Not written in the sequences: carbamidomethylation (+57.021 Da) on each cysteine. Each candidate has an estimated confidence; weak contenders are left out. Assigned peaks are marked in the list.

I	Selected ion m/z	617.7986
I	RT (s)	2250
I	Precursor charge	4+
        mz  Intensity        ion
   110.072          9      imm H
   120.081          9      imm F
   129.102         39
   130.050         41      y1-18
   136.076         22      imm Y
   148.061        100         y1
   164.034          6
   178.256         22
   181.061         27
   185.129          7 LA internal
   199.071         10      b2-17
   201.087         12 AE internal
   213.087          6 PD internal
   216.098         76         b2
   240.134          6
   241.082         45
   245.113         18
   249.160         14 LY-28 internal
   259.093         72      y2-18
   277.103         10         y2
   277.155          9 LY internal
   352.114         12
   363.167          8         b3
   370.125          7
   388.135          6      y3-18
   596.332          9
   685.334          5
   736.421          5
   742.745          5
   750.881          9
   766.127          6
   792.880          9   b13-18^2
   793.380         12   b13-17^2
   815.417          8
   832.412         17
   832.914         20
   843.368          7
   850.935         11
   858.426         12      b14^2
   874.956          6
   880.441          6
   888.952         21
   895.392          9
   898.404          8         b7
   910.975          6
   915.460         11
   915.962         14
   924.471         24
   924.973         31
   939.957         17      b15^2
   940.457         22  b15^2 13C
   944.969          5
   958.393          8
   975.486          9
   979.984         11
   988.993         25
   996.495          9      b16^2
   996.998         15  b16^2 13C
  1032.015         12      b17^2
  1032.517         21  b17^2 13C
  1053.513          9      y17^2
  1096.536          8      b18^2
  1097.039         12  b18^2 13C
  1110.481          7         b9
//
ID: SQFTDRYPDNLKHLYLAEEE
Estimated probability: 99%
PTMs: none
Calculated monoisotopic mass: 2467.1656 Da
Intensity explained: 55%
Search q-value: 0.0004
Source protein: Thyroid transcription factor 1-associated protein 26 (CCDC59, Q9P031)
Residues: 83-102
Species: Homo sapiens
Precursor neutral mass: 2467.165 Da
Order not fixed by the main ion series: S1-Q2, T4-Y7, P8-D9, N10-L14

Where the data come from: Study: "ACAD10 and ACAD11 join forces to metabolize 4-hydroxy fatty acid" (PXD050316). Biological source: Homo sapiens. Experimental condition: material: cell lysate affinity pull-down; extract: anti-HA pull-down. Protease for the digest: Glu-C. For these measurements the instrument was Orbitrap Fusion Lumos and fragmentation was done by HCD.